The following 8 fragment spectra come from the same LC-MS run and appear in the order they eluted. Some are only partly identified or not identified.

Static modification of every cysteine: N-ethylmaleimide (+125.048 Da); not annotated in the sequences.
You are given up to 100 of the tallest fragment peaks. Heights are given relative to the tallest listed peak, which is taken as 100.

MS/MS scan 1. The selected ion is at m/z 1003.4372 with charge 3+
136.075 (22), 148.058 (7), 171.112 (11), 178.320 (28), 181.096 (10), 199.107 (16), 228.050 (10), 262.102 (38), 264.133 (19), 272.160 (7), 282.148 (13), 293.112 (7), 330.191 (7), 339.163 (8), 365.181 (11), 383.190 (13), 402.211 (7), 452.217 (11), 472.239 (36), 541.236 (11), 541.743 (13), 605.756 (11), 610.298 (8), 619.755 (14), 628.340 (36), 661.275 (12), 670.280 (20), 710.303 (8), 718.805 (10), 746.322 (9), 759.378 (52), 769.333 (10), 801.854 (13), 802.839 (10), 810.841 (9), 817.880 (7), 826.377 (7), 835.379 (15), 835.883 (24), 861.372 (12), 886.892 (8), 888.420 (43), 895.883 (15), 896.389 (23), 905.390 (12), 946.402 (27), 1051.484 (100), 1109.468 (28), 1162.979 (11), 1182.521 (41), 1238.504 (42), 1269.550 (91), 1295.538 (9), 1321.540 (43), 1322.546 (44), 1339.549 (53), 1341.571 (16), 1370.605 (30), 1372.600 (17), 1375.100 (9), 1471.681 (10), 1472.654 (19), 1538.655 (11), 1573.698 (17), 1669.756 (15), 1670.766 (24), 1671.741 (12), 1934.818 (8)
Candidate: VDSPHGH(+15.99)EAYETPTTTSMYEMRPINE (35%); else VDSPH(+15.99)GHEAYETPTTTSMYEMRPINE (35%)
Too few site-determining ions to place the modification firmly.
Matched peaks (first sequence):
mz,ion
148.06,y1+
262.10,y2+
472.24,y4+
628.34,y5+
759.38,y6+
888.42,y7+
1051.48,y8+
1182.52,y9+
1269.55,y10+
1370.61,y11+
1669.76,y14+
835.38,y14++
746.32,b7+
946.40,b9+
1109.47,b10+
1238.50,b11+
619.76,b11++
1339.55,b12+
670.28,b12++
718.81,b13++
769.33,b14++
826.38,y14-H2O++
1321.54,b12-H2O+
661.28,b12-H2O++
810.84,b15-H2O++
861.37,b16-H2O++
171.11,TP-CO internal
181.10,TP-H2O internal
199.11,TP internal
293.11,YE internal
136.08,imm(Y)
835.88,y14++ 13C
1322.55,b12-H2O+ 13C
1670.77,y14+ 13C

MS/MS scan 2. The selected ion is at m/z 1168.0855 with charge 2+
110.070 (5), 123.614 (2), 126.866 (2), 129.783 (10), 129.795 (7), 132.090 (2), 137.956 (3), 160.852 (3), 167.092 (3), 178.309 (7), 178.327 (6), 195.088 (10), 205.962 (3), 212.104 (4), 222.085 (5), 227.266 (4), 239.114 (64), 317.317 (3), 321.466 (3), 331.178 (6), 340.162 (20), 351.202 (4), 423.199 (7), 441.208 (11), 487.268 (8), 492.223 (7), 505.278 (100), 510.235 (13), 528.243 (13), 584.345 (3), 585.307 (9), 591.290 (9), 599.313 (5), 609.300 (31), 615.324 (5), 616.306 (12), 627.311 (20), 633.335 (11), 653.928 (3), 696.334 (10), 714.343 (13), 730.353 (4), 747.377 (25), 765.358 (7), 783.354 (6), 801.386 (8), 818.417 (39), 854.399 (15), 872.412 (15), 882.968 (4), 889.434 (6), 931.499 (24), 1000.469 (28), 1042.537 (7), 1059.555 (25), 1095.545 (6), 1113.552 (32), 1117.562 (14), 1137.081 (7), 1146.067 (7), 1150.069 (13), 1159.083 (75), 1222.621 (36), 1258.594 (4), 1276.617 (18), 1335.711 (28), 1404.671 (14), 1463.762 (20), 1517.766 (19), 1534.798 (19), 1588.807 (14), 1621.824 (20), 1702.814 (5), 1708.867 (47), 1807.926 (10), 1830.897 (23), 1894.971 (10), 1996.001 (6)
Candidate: THTTSVSSAQLYQLANQPGGFK (99%)
Modifications: none
Error: -1.7 ppm
Explained intensity: 84%
Matched peaks:
mz,ion
351.20,y3+
505.28,y5+
633.34,y6+
747.38,y7+
818.42,y8+
931.50,y9+
1059.56,y10+
1222.62,y11+
1335.71,y12+
1463.76,y13+
1534.80,y14+
1621.82,y15+
1708.87,y16+
1807.93,y17+
1894.97,y18+
1996.00,y19+
1117.56,y21++
239.11,b2+
340.16,b3+
441.21,b4+
528.24,b5+
627.31,b6+
714.34,b7+
872.41,b9+
1000.47,b10+
1113.55,b11+
1276.62,b12+
1404.67,b13+
1517.77,b14+
1588.81,b15+
1830.90,b17+
616.31,y6-NH3+
730.35,y7-NH3+
1042.54,y10-NH3+
423.20,b4-H2O+
510.24,b5-H2O+
609.30,b6-H2O+
696.33,b7-H2O+
783.35,b8-H2O+
854.40,b9-H2O+
1095.55,b11-H2O+
1258.59,b12-H2O+
599.31,a6+
1159.08,precursor-H2O++
212.10,PGG internal
110.07,imm(H)

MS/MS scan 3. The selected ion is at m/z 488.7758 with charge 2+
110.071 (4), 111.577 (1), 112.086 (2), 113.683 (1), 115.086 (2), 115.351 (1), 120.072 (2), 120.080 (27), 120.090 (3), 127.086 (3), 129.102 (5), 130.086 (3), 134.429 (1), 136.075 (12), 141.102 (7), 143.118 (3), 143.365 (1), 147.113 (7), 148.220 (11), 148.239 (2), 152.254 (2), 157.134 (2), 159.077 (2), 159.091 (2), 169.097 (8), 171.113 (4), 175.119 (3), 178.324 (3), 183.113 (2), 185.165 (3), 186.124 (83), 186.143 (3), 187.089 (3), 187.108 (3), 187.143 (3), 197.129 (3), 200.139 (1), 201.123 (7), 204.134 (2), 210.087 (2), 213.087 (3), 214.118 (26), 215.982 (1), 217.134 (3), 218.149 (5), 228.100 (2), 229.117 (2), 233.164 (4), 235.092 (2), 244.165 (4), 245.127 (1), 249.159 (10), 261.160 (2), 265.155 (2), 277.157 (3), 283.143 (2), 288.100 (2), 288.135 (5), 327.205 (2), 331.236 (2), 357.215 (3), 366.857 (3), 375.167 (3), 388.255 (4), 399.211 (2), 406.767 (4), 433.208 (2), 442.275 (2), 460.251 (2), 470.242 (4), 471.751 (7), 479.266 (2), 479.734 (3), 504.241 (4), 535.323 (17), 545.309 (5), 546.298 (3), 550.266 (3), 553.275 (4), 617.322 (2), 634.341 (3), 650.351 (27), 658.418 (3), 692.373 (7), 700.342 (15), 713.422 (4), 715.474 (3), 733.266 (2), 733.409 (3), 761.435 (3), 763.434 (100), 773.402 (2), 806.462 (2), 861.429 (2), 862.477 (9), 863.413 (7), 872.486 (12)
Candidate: NVIDFGLAK (99%)
Modifications: none
Error: -1.9 ppm
Explained intensity: 54%
Matched peaks:
mz,ion
147.11,y1+
218.15,y2+
331.24,y3+
388.26,y4+
535.32,y5+
650.35,y6+
763.43,y7+
214.12,b2+
327.21,b3+
129.10,y1-H2O+
130.09,y1-NH3+
200.14,y2-H2O+
201.12,y2-NH3+
186.12,a2+
143.12,GL-CO internal
171.11,GL internal
229.12,ID internal
433.21,IDFG internal
120.08,imm(F)

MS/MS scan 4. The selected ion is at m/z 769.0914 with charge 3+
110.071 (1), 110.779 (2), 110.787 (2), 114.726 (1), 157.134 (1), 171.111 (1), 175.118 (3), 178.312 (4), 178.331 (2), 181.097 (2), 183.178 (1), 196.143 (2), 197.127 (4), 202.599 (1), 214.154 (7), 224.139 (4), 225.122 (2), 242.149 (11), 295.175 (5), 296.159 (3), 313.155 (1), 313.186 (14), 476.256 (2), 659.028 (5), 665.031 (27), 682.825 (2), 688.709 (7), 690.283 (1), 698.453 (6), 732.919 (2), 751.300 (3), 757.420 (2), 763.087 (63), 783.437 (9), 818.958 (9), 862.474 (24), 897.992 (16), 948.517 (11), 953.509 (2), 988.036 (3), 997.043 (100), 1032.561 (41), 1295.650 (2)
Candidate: QLAPTASATAQAQRPDLLPSLR (90%)
Modifications: none
Error: -1.1 ppm
Explained intensity: 89%
Matched peaks:
mz,ion
175.12,y1+
698.45,y6+
732.92,y13++
783.44,y14++
818.96,y15++
862.47,y16++
897.99,y17++
948.52,y18++
997.04,y19++
665.03,y19+++
1032.56,y20++
688.71,y20+++
242.15,b2+
313.19,b3+
988.04,y19-H2O++
224.14,b2-H2O+
225.12,b2-NH3+
295.18,b3-H2O+
296.16,b3-NH3+
214.15,a2+
763.09,precursor-H2O+++

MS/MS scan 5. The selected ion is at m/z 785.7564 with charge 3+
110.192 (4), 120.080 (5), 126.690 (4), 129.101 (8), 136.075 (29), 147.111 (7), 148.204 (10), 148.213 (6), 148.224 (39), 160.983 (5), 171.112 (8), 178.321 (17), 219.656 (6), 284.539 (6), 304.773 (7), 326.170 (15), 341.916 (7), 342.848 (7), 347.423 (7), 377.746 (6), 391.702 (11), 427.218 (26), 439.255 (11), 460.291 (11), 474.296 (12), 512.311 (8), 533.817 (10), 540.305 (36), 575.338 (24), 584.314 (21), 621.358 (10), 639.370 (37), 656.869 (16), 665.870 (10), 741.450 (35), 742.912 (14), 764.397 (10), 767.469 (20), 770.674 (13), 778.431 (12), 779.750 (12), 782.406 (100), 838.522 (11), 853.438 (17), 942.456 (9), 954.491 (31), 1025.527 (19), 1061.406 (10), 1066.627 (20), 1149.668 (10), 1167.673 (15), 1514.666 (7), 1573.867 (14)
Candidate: LRPGSILTVETYATAPTPENPK (90%)
Modifications: none
Error: -0.3 ppm
Explained intensity: 55%
Organism: Rhodotorula toruloides
Matched peaks:
mz,ion
147.11,y1+
584.31,y5+
782.41,y7+
391.70,y7++
853.44,y8+
427.22,y8++
954.49,y9+
1025.53,y10+
838.52,b8+
1066.63,b10+
533.82,b10++
1167.67,b11+
665.87,b12++
1573.87,b15+
129.10,y1-H2O+
764.40,y7-H2O+
460.29,b9-H2O++
1149.67,b11-H2O+
575.34,b11-H2O++
656.87,b12-H2O++
742.91,b14-H2O++
778.43,b15-H2O++
779.75,precursor-H2O+++
136.08,imm(Y)

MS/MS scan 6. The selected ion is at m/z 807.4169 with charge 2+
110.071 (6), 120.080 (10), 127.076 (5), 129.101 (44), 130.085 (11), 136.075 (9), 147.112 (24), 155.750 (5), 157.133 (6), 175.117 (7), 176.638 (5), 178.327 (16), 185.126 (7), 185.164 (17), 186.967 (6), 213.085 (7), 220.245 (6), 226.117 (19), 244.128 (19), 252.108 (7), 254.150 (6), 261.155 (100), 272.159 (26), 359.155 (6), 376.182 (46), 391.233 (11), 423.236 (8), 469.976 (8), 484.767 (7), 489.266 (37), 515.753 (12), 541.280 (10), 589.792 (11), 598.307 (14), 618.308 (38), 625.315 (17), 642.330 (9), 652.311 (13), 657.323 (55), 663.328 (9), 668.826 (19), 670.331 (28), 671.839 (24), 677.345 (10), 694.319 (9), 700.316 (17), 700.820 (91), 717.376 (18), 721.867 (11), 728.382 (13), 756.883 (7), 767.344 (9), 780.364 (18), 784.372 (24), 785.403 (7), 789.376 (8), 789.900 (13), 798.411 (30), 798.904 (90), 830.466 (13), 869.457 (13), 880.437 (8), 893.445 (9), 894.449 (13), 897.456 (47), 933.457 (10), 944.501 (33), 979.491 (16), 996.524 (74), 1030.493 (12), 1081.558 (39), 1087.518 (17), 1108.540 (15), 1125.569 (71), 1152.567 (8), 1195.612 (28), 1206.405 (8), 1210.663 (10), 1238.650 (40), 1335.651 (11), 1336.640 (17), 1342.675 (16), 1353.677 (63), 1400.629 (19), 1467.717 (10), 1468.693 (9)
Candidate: TGLFNHNLVEIDNK (99%)
Modifications: none
Error: -1.0 ppm
Explained intensity: 70%
Matched peaks:
mz,ion
147.11,y1+
261.16,y2+
376.18,y3+
489.27,y4+
618.31,y5+
717.38,y6+
830.47,y7+
944.50,y8+
1081.56,y9+
541.28,y9++
1195.61,y10+
598.31,y10++
1342.68,y11+
671.84,y11++
728.38,y12++
756.88,y13++
272.16,b3+
670.33,b6+
784.37,b7+
897.46,b8+
996.52,b9+
1125.57,b10+
1238.65,b11+
1353.68,b12+
677.35,b12++
1467.72,b13+
129.10,y1-H2O+
130.09,y1-NH3+
244.13,y2-NH3+
359.16,y3-NH3+
589.79,y10-NH3++
663.33,y11-NH3++
254.15,b3-H2O+
652.31,b6-H2O+
767.34,b7-NH3+
880.44,b8-NH3+
979.49,b9-NH3+
1108.54,b10-NH3+
1335.65,b12-H2O+
1336.64,b12-NH3+
668.83,b12-NH3++
869.46,a8+
1210.66,a11+
798.41,precursor-H2O++
798.90,precursor-NH3++
252.11,NH internal
110.07,imm(H)
120.08,imm(F)

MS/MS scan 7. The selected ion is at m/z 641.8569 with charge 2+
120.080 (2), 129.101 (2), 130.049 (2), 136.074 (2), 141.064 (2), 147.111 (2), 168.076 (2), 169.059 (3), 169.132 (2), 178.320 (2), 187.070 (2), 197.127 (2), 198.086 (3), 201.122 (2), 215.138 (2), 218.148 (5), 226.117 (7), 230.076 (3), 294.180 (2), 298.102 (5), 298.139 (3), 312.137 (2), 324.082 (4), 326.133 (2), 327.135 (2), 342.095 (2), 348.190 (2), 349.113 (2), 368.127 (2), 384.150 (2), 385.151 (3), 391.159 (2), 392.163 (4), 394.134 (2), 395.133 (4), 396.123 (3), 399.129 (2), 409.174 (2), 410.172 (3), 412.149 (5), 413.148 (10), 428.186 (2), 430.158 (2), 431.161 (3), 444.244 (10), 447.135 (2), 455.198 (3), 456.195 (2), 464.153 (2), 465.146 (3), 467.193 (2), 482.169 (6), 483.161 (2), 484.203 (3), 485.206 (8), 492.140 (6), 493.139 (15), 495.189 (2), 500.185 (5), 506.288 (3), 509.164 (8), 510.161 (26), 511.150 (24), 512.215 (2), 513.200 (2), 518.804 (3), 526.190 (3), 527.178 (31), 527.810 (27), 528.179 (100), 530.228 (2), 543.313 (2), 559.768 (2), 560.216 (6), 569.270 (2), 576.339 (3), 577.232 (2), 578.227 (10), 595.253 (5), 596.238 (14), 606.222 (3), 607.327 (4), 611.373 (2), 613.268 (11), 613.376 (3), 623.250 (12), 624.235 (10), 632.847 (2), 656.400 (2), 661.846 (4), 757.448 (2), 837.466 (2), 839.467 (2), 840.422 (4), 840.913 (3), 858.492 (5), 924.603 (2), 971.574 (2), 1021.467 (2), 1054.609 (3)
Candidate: MPT(-18.01)ITTLVPEAK (40%)
Matched peaks:
mz,ion
147.11,y1+
218.15,y2+
444.24,y4+
543.31,y5+
656.40,y6+
757.45,y7+
858.49,y8+
971.57,y9+
1054.61,y10+
527.81,y10++
576.34,y11++
312.14,b3+
839.47,b8+
129.10,y1-H2O+
201.12,y2-NH3+
518.80,y10-H2O++
632.85,precursor-H2O++

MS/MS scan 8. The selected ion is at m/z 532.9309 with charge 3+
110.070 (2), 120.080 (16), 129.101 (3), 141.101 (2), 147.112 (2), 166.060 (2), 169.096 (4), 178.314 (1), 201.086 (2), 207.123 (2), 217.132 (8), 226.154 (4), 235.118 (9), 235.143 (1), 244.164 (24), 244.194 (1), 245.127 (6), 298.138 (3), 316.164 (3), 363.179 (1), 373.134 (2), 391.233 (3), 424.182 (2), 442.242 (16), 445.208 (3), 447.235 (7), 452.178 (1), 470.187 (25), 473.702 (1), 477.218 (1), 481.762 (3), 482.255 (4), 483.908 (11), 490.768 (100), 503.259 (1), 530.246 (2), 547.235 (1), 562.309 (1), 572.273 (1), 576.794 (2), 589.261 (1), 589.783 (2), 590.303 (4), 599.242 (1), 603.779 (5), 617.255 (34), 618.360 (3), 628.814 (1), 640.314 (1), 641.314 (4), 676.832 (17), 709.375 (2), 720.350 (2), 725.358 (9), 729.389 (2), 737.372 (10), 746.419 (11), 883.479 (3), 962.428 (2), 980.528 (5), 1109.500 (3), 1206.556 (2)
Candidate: FPAEGDPHQNLFPK (99%)
Modifications: none
Error: -1.5 ppm
Explained intensity: 91%
Matched peaks:
mz,ion
147.11,y1+
244.16,y2+
391.23,y3+
618.36,y5+
746.42,y6+
883.48,y7+
442.24,y7++
980.53,y8+
490.77,y8++
576.79,y10++
641.31,y11++
676.83,y12++
725.36,y13++
483.91,y13+++
245.13,b2+
316.16,b3+
445.21,b4+
617.26,b6+
547.24,b10++
1206.56,b11+
603.78,b11++
129.10,y1-H2O+
226.15,y2-H2O+
729.39,y6-NH3+
482.26,y8-NH3++
599.24,b6-H2O+
217.13,a2+
589.26,a6+
141.10,PA-CO internal
169.10,PA internal
201.09,AE internal
207.12,PH-CO internal
235.12,PH internal
298.14,PAE internal
363.18,PHQ internal
373.13,AEGD internal
470.19,PAEGD internal
477.22,PHQN internal
503.26,QNLF internal
590.30,PHQNL internal
737.37,PHQNLF internal
110.07,imm(H)
120.08,imm(F)

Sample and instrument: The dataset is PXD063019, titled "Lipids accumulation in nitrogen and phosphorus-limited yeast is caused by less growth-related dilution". The study covers Yarrowia lipolytica and Rhodotorula toruloides. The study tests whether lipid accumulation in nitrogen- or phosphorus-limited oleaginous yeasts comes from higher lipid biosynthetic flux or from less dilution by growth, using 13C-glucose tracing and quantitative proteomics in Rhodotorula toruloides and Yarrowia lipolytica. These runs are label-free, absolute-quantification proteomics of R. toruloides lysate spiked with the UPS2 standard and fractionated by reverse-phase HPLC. Recorded for this sample: strain: IFO0880; material: cells; method: label-free data-dependent acquisition, Orbitrap Fusion Lumos. Proteins were cut into peptides with trypsin. Fragmentation = HCD.